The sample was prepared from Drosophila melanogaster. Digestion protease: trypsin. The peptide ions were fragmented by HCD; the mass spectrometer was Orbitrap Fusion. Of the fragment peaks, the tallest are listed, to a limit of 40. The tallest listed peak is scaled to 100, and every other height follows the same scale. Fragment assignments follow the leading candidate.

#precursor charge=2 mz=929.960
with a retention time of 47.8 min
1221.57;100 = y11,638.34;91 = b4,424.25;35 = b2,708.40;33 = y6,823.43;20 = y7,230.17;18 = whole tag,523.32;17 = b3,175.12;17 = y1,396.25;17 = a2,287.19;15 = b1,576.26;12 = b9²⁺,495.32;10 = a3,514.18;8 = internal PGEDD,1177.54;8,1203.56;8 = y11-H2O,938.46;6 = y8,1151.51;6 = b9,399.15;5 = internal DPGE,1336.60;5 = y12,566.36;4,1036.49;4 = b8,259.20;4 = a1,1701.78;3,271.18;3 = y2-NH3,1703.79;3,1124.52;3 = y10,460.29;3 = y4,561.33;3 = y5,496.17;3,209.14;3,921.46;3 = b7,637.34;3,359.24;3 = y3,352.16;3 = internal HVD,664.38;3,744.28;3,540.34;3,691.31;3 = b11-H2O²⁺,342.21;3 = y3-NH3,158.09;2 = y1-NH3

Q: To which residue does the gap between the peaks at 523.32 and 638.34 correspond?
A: A residue mass of 115.03, that of aspartate (D), matches the observed gap of 115.02.

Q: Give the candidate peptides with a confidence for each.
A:
- [TMT6plex]-GHVDPGEDDFTTALR (0.99)